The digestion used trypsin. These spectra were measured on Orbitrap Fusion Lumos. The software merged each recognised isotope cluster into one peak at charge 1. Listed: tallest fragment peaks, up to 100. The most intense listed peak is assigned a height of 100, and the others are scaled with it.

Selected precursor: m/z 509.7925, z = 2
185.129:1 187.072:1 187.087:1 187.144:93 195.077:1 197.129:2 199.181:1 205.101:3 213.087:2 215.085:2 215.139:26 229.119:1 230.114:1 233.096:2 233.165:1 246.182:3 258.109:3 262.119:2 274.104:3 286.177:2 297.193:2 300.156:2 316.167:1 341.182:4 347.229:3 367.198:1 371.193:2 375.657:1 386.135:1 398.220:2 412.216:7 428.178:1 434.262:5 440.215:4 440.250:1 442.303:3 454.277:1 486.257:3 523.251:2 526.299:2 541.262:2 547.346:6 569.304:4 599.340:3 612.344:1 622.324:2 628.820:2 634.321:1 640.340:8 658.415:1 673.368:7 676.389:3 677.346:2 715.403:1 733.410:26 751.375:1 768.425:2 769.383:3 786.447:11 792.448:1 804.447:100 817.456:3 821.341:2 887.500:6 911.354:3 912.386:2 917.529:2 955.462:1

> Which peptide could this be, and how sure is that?
TLAGELSTVK
Reliability: near certain, 99%

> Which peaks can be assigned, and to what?
246.182	y2
347.229	y3
434.262	y4
547.346	y5
676.389	y6
733.410	y7
804.447	y8
917.529	y9
215.139	b2
286.177	b3
715.403	y7-18
197.129	b2-18
187.144	a2
185.129	int(LA)
187.072	int(GE)
258.109	int(AGE)
300.156	int(GEL)
371.193	int(LAGE)

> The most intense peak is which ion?
The signal at m/z 804.447 is annotated y8: the last 8 residues (AGELSTVK), charge 1+.

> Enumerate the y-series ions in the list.
y2, y3, y4, y5, y6, y7, y8 and y9.

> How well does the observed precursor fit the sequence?
Error -0.2 ppm vs. calculated m/z 509.7926.